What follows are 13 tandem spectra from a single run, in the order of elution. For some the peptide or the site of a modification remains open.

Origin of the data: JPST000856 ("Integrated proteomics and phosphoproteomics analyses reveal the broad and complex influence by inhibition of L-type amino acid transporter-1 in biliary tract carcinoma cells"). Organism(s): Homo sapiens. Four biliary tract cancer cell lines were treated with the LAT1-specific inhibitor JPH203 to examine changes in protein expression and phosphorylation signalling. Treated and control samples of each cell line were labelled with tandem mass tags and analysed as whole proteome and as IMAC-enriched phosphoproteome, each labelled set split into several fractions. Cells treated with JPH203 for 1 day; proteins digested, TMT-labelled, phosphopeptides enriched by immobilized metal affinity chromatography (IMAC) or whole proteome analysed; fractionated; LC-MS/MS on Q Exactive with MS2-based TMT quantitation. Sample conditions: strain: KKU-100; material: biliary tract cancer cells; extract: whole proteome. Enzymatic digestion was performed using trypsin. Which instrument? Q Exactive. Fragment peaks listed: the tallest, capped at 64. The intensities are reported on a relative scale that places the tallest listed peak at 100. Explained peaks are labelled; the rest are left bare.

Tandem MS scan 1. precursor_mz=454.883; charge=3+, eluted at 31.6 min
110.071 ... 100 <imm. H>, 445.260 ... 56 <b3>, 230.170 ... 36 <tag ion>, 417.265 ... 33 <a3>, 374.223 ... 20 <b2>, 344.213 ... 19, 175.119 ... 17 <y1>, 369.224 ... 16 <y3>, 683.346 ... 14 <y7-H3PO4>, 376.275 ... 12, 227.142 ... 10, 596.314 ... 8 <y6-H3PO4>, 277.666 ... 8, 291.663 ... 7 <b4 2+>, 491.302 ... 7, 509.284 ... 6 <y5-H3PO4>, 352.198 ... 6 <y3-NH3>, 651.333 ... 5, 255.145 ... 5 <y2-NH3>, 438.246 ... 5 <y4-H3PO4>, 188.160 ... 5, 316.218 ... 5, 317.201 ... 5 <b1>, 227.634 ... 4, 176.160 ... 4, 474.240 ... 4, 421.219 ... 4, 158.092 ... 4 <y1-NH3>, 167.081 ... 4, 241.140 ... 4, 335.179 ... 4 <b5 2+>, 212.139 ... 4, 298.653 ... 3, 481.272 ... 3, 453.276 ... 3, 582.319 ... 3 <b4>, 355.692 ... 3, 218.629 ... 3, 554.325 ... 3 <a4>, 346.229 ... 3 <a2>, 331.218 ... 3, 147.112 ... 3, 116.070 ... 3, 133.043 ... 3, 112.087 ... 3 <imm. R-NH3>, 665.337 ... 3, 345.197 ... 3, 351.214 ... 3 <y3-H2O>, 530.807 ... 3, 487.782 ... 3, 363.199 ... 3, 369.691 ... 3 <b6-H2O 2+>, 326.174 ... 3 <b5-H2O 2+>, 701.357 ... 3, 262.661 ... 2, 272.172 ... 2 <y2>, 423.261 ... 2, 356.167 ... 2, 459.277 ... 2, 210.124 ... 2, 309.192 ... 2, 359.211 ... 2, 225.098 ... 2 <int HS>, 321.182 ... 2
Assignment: [+229.1629]-SGAHSSAS[+79.9663]PPR
Probability correct: 0.65
Alternative assignments: [+229.1629]-SGAHSS[+79.9663]ASPPR - 0.25; [+229.1629]-SGAHS[+79.9663]SASPPR - 0.05
The fragments leave the site open.
From protein: Negative elongation factor E (NELFE, P18615)
Position in protein: 174-184

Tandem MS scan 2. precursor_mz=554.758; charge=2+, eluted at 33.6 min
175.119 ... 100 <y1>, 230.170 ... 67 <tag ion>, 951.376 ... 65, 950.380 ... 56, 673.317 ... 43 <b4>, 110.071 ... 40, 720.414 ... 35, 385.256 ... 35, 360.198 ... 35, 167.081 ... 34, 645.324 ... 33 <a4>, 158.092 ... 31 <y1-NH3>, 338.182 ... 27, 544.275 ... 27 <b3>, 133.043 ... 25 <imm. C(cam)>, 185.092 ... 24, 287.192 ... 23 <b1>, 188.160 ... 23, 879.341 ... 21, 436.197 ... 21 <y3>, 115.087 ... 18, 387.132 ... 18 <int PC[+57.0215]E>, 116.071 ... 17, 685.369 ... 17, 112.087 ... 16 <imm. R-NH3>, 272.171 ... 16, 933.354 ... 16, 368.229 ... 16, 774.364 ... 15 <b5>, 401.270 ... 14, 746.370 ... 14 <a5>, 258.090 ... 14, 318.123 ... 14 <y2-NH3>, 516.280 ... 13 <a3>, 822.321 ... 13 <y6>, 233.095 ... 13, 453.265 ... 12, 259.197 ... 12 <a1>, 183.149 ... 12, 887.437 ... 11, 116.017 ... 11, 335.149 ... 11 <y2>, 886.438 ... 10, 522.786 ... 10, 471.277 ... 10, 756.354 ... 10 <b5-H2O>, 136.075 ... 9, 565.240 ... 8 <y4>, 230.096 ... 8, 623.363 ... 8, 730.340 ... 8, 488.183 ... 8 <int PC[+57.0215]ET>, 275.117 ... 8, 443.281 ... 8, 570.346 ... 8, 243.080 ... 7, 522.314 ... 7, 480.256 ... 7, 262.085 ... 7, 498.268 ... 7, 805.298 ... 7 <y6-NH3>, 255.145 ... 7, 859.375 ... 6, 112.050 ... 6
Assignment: [+229.1629]-GPC[+57.0215]ETC[+57.0215]R
Probability correct: 0.99
Formula: C40[13C]4H74N13[15N]O15S2
Share of listed intensity explained: 42%
Bond coverage: 5 of 6
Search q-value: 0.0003
From protein: NF-X1-type zinc finger protein NFXL1 (NFXL1, Q6ZNB6)
Position in protein: 436-442

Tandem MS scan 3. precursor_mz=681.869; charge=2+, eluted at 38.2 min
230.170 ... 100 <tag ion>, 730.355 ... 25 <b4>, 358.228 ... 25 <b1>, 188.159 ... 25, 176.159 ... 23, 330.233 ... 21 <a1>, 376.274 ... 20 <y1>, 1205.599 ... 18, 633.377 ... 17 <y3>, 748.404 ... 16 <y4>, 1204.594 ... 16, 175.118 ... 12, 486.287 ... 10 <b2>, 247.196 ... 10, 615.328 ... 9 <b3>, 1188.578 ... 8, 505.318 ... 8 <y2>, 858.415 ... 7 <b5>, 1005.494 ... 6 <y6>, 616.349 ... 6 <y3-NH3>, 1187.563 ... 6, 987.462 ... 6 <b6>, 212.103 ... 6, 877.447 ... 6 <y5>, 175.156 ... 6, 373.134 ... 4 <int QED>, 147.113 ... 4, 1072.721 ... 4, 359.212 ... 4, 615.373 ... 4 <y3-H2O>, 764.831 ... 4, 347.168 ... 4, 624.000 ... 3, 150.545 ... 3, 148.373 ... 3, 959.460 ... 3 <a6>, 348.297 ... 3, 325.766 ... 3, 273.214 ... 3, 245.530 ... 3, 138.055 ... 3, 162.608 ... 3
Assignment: [+229.1629]-QQEDQEK[+229.1629]
Probability correct: 0.99
Formula: C51[13C]8H97N13[15N]2O21
Share of listed intensity explained: 62%
Bond coverage: 6 of 6
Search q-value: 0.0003

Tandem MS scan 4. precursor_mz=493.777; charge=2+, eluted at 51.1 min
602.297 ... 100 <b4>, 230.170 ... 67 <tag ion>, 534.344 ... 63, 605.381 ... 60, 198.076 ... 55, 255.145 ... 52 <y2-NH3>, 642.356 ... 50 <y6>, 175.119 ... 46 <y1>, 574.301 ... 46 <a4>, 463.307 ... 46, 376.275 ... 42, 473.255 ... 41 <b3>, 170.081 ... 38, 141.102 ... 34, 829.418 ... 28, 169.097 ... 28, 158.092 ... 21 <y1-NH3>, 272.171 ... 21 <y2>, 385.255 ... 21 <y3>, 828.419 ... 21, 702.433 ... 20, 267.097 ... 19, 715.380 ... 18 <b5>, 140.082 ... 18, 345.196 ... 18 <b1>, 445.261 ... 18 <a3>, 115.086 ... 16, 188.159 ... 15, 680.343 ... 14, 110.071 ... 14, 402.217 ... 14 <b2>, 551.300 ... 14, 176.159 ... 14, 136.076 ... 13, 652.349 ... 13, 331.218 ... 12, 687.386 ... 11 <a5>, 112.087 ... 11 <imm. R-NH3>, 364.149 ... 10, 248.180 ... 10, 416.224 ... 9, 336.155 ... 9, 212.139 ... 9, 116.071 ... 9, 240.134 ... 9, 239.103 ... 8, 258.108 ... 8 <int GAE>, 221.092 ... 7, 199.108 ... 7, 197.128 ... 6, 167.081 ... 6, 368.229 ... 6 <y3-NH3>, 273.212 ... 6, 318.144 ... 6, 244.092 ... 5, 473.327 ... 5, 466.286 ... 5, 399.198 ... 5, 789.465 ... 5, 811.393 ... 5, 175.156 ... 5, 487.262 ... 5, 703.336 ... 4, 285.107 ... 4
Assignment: [+229.1629]-DGAELPR
Probability correct: 0.99
Formula: C39[13C]4H72N11[15N]O14
Share of listed intensity explained: 43%
Bond coverage: 6 of 6
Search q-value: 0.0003
From protein: NF-kappa-B inhibitor-interacting Ras-like protein 2 (NKIRAS2, Q9NYR9)
Position in protein: 67-73

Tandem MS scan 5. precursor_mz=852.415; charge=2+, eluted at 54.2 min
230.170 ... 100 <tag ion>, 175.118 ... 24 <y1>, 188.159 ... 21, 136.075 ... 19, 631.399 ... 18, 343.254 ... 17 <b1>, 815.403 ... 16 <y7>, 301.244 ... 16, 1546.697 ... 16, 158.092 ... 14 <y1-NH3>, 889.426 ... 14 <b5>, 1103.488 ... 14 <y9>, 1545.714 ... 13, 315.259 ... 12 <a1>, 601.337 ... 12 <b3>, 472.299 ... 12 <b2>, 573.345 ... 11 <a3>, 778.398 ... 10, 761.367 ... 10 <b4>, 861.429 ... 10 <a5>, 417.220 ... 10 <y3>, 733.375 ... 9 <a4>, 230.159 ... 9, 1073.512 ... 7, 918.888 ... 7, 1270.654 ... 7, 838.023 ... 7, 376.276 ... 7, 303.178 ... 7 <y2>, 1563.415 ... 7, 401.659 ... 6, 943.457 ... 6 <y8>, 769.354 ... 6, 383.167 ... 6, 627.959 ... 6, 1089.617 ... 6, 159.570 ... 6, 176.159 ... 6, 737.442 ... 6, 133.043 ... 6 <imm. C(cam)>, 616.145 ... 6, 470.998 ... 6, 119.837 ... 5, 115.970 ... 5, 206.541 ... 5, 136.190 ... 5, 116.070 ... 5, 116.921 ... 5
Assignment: [+229.1629]-LEEC[+57.0215]QPATENQR
Probability correct: 0.99
Formula: C66[13C]4H115N20[15N]O26S
Share of listed intensity explained: 55%
Bond coverage: 8 of 11
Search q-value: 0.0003
From protein: Rho GTPase-activating protein 23 (ARHGAP23, Q9P227)
Position in protein: 907-918

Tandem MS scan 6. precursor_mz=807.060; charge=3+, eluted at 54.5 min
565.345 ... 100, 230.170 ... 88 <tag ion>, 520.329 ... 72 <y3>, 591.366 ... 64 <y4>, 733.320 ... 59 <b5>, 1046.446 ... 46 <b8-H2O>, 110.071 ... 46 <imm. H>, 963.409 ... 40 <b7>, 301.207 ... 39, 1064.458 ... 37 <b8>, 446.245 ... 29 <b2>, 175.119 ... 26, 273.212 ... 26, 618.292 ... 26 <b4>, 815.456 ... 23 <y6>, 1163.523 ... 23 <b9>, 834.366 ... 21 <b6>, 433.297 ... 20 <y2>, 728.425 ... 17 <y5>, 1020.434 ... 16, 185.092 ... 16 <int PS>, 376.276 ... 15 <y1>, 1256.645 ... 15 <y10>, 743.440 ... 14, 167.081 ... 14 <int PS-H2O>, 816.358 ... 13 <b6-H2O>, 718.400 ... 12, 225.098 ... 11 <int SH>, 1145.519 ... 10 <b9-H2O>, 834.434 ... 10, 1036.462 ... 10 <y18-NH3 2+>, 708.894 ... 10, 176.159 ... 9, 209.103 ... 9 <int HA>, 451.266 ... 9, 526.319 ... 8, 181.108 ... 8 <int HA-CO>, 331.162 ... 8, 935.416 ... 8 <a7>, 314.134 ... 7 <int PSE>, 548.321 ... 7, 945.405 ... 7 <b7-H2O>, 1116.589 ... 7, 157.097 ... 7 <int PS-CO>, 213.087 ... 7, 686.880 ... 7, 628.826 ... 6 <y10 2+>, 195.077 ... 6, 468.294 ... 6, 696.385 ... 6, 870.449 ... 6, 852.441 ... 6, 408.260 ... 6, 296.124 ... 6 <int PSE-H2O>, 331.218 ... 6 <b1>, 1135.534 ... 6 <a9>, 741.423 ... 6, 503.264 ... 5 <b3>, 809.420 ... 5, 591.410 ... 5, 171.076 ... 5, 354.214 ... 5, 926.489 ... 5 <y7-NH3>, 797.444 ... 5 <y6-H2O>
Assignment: [+229.1629]-TDGDDTETVPSEQSHASGK[+229.1629]
Probability correct: 0.99
Formula: C93[13C]8H161N25[15N]2O41
Share of listed intensity explained: 68%
Bond coverage: 15 of 18
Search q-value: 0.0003
From protein: Ribosome quality control complex subunit TCF25 (TCF25, Q9BQ70)
Position in protein: 106-124

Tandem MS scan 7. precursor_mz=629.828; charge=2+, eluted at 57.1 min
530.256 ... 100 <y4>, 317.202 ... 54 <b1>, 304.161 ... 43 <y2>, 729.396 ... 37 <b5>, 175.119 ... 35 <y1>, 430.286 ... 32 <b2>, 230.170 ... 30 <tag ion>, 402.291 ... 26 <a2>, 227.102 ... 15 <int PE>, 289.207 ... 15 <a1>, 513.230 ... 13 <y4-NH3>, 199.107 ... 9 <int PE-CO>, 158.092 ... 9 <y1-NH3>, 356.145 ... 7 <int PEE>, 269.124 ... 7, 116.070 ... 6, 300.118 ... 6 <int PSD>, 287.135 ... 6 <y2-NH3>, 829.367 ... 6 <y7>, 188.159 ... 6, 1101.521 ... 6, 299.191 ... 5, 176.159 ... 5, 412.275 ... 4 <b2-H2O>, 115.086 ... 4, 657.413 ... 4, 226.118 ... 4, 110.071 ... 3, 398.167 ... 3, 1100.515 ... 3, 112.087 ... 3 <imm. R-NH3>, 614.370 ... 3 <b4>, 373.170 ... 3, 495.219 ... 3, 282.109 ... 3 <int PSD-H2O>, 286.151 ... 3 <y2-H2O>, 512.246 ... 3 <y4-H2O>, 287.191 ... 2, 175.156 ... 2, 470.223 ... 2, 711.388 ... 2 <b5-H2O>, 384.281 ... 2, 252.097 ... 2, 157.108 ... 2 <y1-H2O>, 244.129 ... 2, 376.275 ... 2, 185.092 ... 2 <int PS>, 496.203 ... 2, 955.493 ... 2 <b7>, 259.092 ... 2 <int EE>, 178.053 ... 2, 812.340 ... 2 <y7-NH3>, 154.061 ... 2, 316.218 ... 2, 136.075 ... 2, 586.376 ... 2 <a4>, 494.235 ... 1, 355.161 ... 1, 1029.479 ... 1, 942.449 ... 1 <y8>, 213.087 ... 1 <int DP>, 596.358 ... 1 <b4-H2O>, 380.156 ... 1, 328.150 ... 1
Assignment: [+229.1629]-SIPSDPEER
Probability correct: 0.99
Formula: C50[13C]4H88N13[15N]O20
Share of listed intensity explained: 84%
Bond coverage: 6 of 8
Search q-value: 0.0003
From protein: Chromodomain-helicase-DNA-binding protein 1 (CHD1, O14646)
Position in protein: 1227-1235

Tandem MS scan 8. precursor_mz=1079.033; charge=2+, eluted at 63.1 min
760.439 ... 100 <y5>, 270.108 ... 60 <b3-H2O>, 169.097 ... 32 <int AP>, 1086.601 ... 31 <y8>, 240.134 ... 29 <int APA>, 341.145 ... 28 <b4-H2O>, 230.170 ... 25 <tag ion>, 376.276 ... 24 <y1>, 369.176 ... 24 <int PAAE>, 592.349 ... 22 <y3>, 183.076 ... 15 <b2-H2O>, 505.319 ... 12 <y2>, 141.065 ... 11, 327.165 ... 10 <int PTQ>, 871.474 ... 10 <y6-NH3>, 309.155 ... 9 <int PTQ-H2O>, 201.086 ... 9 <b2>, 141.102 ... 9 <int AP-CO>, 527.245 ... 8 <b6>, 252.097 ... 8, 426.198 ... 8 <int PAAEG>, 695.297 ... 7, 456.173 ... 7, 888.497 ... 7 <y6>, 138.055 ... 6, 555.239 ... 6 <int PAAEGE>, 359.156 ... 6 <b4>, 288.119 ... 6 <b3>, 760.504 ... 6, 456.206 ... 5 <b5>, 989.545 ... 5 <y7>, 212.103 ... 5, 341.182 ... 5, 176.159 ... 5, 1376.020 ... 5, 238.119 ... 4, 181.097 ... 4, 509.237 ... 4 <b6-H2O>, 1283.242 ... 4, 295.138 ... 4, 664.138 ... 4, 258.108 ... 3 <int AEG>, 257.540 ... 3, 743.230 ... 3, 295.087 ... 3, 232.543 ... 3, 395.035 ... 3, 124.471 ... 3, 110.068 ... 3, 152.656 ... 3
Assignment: [+42.0106]-SASAPAAEGEGTPTQPASEK[+229.1629]
Probability correct: 0.99
Formula: C87[13C]4H146N23[15N]O36
Share of listed intensity explained: 82%
Bond coverage: 12 of 19
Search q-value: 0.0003
From protein: Protein DEK (DEK, P35659)
Position in protein: 2-21

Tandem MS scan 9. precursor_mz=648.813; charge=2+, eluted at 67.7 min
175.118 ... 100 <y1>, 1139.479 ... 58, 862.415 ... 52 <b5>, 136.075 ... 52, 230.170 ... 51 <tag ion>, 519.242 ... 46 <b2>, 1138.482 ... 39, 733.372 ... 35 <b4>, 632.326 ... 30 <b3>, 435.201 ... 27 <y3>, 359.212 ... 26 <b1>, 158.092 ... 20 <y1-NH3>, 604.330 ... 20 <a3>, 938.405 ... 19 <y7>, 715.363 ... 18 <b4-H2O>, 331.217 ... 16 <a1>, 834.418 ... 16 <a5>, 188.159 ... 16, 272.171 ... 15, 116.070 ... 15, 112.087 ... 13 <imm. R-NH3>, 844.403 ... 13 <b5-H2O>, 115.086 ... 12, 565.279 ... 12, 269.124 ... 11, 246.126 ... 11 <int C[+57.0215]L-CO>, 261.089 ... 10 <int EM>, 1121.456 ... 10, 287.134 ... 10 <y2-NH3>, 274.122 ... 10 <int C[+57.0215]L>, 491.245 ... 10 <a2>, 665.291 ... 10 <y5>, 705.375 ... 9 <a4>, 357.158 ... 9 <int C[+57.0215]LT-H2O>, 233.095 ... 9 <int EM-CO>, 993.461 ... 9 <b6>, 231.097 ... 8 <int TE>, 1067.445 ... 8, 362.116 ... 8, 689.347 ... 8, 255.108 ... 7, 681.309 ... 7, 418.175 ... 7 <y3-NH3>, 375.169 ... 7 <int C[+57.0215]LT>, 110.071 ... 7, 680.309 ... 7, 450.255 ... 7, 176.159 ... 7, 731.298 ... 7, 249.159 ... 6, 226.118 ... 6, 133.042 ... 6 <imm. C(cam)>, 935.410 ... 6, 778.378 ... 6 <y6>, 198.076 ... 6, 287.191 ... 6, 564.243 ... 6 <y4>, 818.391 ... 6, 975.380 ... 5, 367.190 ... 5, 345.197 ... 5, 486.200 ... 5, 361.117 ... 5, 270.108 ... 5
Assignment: [+229.1629]-EC[+57.0215]LTEMER
Probability correct: 0.99
Formula: C49[13C]4H90N13[15N]O19S2
Share of listed intensity explained: 63%
Bond coverage: 7 of 7
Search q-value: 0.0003
From protein: Glucose-induced degradation protein 8 homolog (GID8, Q9NWU2)
Position in protein: 138-145

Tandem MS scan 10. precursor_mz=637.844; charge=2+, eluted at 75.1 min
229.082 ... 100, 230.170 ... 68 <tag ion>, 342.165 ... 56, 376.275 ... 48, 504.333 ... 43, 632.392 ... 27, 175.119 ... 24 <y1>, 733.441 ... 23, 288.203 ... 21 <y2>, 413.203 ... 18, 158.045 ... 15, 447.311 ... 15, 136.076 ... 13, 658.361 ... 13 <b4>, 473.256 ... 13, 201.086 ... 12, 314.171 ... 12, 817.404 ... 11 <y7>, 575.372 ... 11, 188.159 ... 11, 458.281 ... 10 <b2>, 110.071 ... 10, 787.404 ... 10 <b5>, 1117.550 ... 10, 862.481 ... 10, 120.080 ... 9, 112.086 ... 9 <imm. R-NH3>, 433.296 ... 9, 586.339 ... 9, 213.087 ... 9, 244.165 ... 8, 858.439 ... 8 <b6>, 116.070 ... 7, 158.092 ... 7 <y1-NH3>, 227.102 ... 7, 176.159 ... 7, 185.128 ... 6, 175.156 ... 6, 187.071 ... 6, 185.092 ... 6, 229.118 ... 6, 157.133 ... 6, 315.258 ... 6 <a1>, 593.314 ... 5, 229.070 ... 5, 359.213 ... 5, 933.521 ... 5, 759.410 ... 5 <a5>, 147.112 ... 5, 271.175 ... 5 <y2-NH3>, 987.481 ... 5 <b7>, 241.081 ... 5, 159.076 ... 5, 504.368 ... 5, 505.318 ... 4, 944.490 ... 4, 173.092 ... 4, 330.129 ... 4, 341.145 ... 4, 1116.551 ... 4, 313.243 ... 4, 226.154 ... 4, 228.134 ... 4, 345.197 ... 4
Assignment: [+229.1629]-LDAEEAEIR
Probability correct: 0.90
Formula: C51[13C]4H92N13[15N]O20
Share of listed intensity explained: 24%
Bond coverage: 6 of 8
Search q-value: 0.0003
From protein: Centrosome-associated protein 350 (CEP350, Q5VT06)
Position in protein: 1882-1890

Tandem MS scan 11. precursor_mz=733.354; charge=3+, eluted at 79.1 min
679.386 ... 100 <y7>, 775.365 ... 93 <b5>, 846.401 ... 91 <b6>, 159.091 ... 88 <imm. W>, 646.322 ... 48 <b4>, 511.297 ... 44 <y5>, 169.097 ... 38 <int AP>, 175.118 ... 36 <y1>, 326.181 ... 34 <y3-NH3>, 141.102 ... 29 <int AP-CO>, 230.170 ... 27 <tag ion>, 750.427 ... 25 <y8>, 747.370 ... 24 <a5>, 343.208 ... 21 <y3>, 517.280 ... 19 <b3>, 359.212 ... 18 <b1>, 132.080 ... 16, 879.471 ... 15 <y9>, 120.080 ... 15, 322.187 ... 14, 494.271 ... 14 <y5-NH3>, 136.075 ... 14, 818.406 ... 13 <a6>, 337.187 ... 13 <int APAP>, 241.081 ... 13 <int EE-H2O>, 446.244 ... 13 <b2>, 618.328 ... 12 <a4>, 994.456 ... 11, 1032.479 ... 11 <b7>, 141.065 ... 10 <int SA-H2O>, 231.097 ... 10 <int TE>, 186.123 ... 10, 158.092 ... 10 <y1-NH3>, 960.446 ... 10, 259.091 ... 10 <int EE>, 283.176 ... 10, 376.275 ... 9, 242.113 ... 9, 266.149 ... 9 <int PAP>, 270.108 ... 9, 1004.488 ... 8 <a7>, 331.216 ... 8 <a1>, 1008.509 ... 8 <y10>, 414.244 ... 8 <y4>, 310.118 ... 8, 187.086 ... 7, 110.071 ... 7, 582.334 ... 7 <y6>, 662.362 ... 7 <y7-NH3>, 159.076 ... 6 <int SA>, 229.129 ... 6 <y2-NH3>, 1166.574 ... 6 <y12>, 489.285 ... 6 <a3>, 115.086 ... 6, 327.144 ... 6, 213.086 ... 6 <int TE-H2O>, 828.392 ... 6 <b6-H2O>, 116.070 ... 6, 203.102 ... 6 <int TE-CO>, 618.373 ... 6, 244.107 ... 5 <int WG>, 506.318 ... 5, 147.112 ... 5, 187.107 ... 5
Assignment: [+229.1629]-ESAEEAWGTEEAPAPAPAR
Probability correct: 0.99
Formula: C92[13C]4H145N24[15N]O34
Share of listed intensity explained: 84%
Bond coverage: 16 of 18
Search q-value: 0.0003
From protein: Biogenesis of lysosome-related organelles complex 1 subunit 3 (BLOC1S3, Q6QNY0)
Position in protein: 88-106

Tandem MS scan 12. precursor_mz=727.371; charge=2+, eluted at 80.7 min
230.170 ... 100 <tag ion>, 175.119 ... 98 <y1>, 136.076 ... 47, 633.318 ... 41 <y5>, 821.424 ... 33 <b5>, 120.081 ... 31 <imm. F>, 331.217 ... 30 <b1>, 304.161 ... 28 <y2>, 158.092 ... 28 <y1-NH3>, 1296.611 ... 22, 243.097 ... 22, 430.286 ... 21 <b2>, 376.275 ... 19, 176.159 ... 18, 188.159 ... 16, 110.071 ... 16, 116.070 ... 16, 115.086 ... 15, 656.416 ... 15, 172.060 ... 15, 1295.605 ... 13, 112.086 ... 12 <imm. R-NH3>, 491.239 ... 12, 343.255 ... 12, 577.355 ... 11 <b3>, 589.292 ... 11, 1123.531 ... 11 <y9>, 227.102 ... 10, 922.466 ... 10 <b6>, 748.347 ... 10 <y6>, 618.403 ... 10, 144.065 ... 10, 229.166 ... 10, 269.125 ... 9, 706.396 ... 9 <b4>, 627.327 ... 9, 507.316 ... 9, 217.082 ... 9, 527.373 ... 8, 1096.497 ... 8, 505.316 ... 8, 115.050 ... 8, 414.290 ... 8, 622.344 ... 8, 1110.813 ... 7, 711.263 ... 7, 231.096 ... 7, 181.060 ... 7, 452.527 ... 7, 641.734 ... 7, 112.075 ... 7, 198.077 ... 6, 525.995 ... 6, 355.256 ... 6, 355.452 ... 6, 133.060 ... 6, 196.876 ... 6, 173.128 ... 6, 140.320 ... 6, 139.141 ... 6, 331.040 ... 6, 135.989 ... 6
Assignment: [+229.1629]-TVFEDTVEER
Probability correct: 0.99
Formula: C60[13C]4H101N14[15N]O23
Share of listed intensity explained: 48%
Bond coverage: 8 of 9
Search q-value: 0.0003
From protein: Isoform 2 of Histone-binding protein RBBP7 (RBBP7, Q16576-2)
Position in protein: 49-58

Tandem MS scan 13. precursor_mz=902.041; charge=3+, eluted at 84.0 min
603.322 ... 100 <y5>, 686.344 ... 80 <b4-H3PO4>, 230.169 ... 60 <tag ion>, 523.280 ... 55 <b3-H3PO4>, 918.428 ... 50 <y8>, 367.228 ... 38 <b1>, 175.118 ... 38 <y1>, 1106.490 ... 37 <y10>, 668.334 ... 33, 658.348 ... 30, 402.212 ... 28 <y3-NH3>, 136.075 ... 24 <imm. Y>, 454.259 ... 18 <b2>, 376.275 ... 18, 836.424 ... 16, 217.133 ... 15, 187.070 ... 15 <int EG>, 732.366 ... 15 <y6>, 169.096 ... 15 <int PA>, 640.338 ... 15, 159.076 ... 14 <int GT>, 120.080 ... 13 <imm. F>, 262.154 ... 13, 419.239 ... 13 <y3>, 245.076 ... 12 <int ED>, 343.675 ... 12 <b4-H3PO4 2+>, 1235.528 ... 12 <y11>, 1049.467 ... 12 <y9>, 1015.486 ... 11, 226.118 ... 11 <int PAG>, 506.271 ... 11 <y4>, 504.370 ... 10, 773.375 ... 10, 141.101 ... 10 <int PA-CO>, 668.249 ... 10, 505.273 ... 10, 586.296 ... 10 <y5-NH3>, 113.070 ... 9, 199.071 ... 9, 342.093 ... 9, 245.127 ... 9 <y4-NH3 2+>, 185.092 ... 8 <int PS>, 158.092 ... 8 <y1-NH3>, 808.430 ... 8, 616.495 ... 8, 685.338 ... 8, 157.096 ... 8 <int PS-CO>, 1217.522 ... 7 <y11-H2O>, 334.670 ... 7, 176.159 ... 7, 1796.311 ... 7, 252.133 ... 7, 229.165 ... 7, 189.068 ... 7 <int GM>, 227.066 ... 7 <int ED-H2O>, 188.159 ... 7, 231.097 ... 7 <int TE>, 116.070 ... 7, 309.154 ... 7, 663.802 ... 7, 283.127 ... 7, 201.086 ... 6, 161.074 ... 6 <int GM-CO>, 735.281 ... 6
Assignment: [+229.1629]-HSS[+79.9663]YPAGTEDDEGMGEEPSPFR
Probability correct: 0.95
Formula: C108[13C]4H164N28[15N]O45PS
Share of listed intensity explained: 70%
Bond coverage: 11 of 21
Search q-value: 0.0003
From protein: Bcl2-associated agonist of cell death (BAD, Q92934)
Position in protein: 73-94